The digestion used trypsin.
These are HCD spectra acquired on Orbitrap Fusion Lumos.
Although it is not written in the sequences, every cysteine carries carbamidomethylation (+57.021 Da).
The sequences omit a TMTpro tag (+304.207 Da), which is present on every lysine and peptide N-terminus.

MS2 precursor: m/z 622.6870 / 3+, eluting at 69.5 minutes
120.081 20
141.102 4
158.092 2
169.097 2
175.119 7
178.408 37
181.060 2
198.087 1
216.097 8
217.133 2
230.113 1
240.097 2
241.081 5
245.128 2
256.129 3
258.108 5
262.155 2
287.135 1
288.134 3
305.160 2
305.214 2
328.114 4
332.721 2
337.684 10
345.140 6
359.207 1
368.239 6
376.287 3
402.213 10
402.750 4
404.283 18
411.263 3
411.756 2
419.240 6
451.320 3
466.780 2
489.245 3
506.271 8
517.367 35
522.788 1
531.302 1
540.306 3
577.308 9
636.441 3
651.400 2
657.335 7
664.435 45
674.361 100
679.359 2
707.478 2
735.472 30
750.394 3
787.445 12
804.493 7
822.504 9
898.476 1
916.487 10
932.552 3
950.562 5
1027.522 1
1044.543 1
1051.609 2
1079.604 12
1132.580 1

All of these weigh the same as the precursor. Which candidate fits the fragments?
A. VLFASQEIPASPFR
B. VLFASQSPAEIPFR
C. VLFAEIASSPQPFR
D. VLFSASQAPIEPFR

VLFASQEIPASPFR, choice A. b and y ions matched to peaks: 16 for A, 10 for B, 6 for C and 7 for D.

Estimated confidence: very high, 99%
Ion assignments:
120.081: Imm-F
141.102: internal PA-CO
158.092: y1-NH3
169.097: internal PA
175.119: y1
198.087: internal SQ-H2O
216.097: internal SQ
230.113: internal QE-CO
240.097: internal QE-H2O
245.128: y4-NH3 2+
256.129: internal PAS
258.108: internal QE
287.135: internal ASQ
305.160: y2-NH3
305.214: tag ion
337.684: y6 2+
345.140: internal SQE
376.287: a1
402.213: y3-NH3
404.283: b1
419.240: y3
489.245: y4-NH3
506.271: y4
517.367: b2
577.308: y5
636.441: a3
657.335: y6-NH3
664.435: b3
674.361: y6
707.478: a4
735.472: b4
787.445: y7
804.493: b5-H2O
822.504: b5
898.476: y8-H2O
916.487: y8
932.552: b6-H2O
950.562: b6
1027.522: y9-NH3
1044.543: y9
1051.609: a7
1079.604: b7